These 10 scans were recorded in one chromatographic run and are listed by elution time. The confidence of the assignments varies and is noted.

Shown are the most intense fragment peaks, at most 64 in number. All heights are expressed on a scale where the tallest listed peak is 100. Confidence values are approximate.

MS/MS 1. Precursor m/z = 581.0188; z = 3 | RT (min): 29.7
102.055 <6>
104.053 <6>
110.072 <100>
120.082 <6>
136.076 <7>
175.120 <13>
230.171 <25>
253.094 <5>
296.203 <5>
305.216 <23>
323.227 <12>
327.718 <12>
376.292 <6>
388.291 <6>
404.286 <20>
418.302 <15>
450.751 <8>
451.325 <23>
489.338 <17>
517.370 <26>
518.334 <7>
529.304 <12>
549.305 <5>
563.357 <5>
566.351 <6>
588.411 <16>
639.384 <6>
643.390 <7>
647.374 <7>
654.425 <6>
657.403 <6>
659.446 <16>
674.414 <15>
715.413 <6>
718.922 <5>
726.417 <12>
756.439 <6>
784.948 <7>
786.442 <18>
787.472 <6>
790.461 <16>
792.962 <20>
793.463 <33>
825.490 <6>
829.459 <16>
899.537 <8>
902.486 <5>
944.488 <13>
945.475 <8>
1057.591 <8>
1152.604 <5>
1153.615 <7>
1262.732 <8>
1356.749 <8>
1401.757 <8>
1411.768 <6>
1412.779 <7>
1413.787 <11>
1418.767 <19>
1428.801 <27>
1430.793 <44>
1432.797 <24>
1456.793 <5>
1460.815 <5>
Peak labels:
y1 +K(+304.21): 451.325
y3 +GM: 639.384
y4 +S: 726.417
y5 +V: 825.490
b1 +(+304.21)-V: 404.286
b2 +N: 518.334
b3-NH3: 657.403
b4-NH3: 786.442
b5-NH3: 899.537
a1: 376.292
imm. E: 102.055
imm. M: 104.053
tag ion: 305.216
Candidate peptides:
1. (+304.21)-VNREIVSGMK(+304.21) - 99%
Precursor error: +7.6 ppm
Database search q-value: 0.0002

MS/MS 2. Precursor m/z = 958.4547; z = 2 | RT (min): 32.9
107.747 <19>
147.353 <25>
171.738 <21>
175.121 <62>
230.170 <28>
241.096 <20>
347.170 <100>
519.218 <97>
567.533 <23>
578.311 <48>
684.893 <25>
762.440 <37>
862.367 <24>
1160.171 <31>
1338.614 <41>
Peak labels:
y1 +R: 175.121
y3 +GD: 347.170
y5 +GD: 519.218
y14: 1338.614
b3 +(+304.21)-SAD: 578.311
b5 +AL: 762.440
Candidate peptides:
1. (+304.21)-SADALAGYAASDGDGDR - 90%
Precursor error: +3.6 ppm
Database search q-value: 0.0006

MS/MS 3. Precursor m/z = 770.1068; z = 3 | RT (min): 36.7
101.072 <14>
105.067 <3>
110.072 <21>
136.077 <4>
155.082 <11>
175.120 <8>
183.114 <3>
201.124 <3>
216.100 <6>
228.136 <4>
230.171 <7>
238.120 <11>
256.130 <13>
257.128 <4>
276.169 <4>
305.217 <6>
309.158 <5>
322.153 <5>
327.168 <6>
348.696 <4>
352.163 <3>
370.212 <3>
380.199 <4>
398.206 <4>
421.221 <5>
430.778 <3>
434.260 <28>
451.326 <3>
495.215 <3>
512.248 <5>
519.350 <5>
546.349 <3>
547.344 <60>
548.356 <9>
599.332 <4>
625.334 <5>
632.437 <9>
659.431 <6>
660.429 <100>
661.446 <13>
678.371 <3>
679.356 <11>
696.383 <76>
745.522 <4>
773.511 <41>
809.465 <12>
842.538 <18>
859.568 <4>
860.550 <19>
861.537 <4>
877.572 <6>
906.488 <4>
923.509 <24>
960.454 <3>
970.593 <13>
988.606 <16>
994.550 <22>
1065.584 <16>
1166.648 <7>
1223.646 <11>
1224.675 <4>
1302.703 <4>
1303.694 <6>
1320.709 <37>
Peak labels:
y1 +R: 175.120
y2 +T: 276.169
y5 +SHV: 599.332
y6 +P: 696.383
y6^2+: 348.696
y7 +I: 809.465
y8 +N: 923.509
y9 +A: 994.550
y10 +A: 1065.584
y11 +T: 1166.648
y12 +G: 1223.646
y13 +P: 1320.709
b1 +(+304.21)-E: 434.260
b2 +L: 547.344
b3 +L: 660.429
b4 +L: 773.511
b5 +S: 860.550
b6 +Q: 988.606
y6-H2O: 678.371
y6-NH3: 679.356
y8-NH3: 906.488
y13-H2O: 1302.703
y13-NH3: 1303.694
b5-H2O: 842.538
b6-H2O: 970.593
a2: 519.350
a3: 632.437
a4: 745.522
internal PG: 155.082
internal LS-H2O: 183.114
internal LS: 201.124
internal SQ: 216.100
internal NI: 228.136
internal PGT-H2O: 238.120
internal PGT: 256.130
internal AAN: 257.128
internal PSH: 322.153
internal PGTA: 327.168
internal AANI: 370.212
internal PGTAA: 398.206
internal PSHV: 421.221
internal PGTAAN: 512.248
imm. Q: 101.072
imm. H: 110.072
tag ion: 305.217
Candidate peptides:
1. (+304.21)-ELLLSQPGTAANIPSHVTR - 99%
Precursor error: +5.0 ppm
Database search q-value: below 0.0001

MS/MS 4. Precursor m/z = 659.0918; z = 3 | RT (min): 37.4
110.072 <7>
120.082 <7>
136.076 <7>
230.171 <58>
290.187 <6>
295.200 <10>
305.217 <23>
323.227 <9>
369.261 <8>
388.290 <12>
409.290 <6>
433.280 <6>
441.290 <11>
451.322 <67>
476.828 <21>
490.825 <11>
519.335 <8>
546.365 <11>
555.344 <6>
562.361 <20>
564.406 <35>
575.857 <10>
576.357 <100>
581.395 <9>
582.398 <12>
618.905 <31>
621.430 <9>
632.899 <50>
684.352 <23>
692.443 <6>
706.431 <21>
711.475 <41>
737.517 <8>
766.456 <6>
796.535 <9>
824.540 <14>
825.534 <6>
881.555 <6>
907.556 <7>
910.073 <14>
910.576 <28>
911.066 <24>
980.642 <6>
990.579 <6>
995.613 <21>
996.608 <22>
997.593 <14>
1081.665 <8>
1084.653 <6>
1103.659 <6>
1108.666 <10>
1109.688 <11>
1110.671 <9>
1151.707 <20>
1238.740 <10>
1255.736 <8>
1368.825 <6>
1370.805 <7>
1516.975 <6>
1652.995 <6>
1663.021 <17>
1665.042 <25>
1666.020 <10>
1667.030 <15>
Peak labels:
y1 +K(+304.21): 451.322
y2 +I: 564.406
y3 +F: 711.475
y9: 1238.740
b1 +(+304.21)-K(+304.21): 737.517
b1^2+: 369.261
b3^2+ +SG: 441.290
b4 +V: 980.642
b4^2+: 490.825
b5^2+ +G: 519.335
b6 +N: 1151.707
b6^2+: 576.357
b7^2+ +I: 632.899
b8^2+ +F: 706.431
imm. F: 120.082
tag ion: 305.217
Candidate peptides:
1. (+304.21)-K(+304.21)SGVGNIFIK(+304.21) - 98%
Precursor error: +4.5 ppm
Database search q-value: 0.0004

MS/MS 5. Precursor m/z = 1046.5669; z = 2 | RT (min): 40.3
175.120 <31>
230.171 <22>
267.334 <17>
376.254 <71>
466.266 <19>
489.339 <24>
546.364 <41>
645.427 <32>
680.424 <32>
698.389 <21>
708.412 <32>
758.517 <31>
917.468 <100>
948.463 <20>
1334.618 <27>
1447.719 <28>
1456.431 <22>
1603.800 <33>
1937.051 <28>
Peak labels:
y1 +R: 175.120
y9: 917.468
y14: 1334.618
y15 +L: 1447.719
y17 +GV: 1603.800
b1 +(+304.21)-A: 376.254
b2 +I: 489.339
b3 +G: 546.364
b4 +V: 645.427
b5 +L: 758.517
Candidate peptides:
1. (+304.21)-AIGVLTSGGDAQGMNAAVR - 90%
Precursor error: +6.0 ppm
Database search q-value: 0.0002

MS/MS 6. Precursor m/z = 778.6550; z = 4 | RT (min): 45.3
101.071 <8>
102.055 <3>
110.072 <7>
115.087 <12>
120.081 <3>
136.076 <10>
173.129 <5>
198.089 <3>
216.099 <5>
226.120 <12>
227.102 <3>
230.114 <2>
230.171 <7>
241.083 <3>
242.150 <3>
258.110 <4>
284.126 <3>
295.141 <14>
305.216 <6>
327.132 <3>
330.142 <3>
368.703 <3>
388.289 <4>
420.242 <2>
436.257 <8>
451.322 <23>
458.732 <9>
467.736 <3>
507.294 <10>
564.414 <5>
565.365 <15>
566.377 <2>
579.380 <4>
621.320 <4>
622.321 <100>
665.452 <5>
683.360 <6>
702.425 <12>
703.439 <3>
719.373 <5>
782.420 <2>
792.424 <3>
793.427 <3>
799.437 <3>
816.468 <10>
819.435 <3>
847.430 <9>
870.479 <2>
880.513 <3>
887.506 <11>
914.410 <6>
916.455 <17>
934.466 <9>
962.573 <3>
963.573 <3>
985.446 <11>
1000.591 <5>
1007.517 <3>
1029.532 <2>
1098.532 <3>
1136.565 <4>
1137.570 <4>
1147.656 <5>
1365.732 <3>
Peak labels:
y1 +K(+304.21): 451.322
y2 +N: 565.365
y3 +H: 702.425
y4 +N: 816.468
y5 +A: 887.506
y6 +L: 1000.591
y7 +F: 1147.656
y9 +SM: 1365.732
b1 +(+304.21)-M: 436.257
b2 +A: 507.294
b3 +D: 622.321
b4 +P: 719.373
b5 +Q: 847.430
b6 +S: 934.466
y4-NH3: 799.437
y5-NH3: 870.479
b6-H2O: 916.455
b7-H2O: 1029.532
a5: 819.435
internal QS-H2O: 198.089
internal QS: 216.099
internal PQ: 226.120
internal QE-CO: 230.114
internal IQ: 242.150
internal QE: 258.110
internal ADP: 284.126
internal SQN: 330.142
imm. Q: 101.071
imm. E: 102.055
imm. H: 110.072
imm. F: 120.081
tag ion: 305.216
Candidate peptides:
1. (+304.21)-MADPQSIQESQNLSMFLANHNK(+304.21) - 99%
Precursor error: +4.3 ppm
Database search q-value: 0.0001

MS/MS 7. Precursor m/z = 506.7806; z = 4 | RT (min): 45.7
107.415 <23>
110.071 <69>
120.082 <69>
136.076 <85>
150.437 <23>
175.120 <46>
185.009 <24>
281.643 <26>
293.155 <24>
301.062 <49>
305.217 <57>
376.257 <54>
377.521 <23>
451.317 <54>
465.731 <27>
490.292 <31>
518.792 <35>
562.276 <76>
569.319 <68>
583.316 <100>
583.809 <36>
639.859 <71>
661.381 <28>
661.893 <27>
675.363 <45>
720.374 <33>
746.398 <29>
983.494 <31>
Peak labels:
y1 +R: 175.120
y4 +SHY: 562.276
y4^2+: 281.643
y5 +L: 675.363
y6 +A: 746.398
b6^2+: 518.792
b7^2+ +E: 583.316
b8^2+ +L: 639.859
imm. H: 110.071
imm. F: 120.082
imm. Y: 136.076
tag ion: 305.217
Candidate peptides:
1. (+304.21)-FLDRAEELALSHYR - 90%
Precursor error: +6.0 ppm
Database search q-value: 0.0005

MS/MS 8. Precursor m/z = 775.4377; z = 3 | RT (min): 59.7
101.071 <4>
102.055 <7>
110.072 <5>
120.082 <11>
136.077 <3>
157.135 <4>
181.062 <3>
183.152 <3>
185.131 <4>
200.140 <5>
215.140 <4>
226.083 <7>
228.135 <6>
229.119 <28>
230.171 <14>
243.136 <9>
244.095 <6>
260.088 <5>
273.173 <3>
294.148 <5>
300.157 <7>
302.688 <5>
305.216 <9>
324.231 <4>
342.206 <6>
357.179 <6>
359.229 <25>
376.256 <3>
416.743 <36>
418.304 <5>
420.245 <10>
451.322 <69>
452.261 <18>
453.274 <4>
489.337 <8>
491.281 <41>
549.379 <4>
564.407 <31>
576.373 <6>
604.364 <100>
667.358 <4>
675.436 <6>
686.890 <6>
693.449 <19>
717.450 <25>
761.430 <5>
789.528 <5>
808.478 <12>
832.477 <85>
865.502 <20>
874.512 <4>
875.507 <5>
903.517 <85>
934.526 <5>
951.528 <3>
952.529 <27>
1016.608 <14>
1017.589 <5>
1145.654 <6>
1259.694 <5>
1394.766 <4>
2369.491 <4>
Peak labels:
y1 +K(+304.21): 451.322
y2 +L: 564.407
y3 +E: 693.449
y4 +D: 808.478
y5 +G: 865.502
y6 +S: 952.529
b1 +(+304.21)-D: 420.245
b2 +A: 491.281
b3 +I: 604.364
b4 +L: 717.450
b5 +D: 832.477
b6 +A: 903.517
b7 +L: 1016.608
b8 +E: 1145.654
b9 +N: 1259.694
y3-H2O: 675.436
y6-H2O: 934.526
a3: 576.373
internal AI-CO: 157.135
internal AI: 185.131
internal NL-CO: 200.140
internal LE-CO: 215.140
internal EN-H2O: 226.083
internal NL: 228.135
internal LD: 229.119
internal LE: 243.136
internal EN: 244.095
internal SGD: 260.088
internal LDA: 300.157
internal ILD: 342.206
internal LEN: 357.179
imm. E: 102.055
tag ion: 305.216
Candidate peptides:
1. (+304.21)-DAILDALENLSGDELK(+304.21) - 99%
Precursor error: +6.2 ppm
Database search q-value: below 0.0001

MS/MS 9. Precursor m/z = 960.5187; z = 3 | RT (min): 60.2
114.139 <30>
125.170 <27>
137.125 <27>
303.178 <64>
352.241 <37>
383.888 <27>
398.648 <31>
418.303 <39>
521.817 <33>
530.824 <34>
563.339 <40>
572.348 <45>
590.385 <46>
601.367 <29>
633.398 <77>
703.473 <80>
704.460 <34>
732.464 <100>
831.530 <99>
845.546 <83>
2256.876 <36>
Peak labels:
y2 +QR: 303.178
b1 +(+304.21)-L: 418.303
b3 +TN: 633.398
b4 +V: 732.464
b5 +L: 845.546
Candidate peptides:
1. (+304.21)-LTNVLEQVLNSGLVTDGTMATDQR - 60%

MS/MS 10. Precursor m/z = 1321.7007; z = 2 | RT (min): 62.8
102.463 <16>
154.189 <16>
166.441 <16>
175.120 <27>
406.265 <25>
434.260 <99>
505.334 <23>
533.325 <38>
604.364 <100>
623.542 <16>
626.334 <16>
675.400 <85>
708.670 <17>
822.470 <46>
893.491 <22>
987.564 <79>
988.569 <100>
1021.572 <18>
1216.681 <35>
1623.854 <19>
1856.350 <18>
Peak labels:
y1 +R: 175.120
y9: 987.564
b1 +(+304.21)-E: 434.260
b2 +V: 533.325
b3 +A: 604.364
b4 +A: 675.400
b5 +F: 822.470
b6 +A: 893.491
b7 +Q: 1021.572
a1: 406.265
a2: 505.334
Candidate peptides:
1. (+304.21)-EVAAFAQFGSDLDAATQQLLSR - 90%
Precursor error: +7.4 ppm
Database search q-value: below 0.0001

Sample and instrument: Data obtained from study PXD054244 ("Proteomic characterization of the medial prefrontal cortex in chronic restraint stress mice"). Sample from Mus musculus. The sample: material: medial prefrontal cortex. Protease for the digest: trypsin. Instrument of acquisition: Orbitrap Fusion Lumos.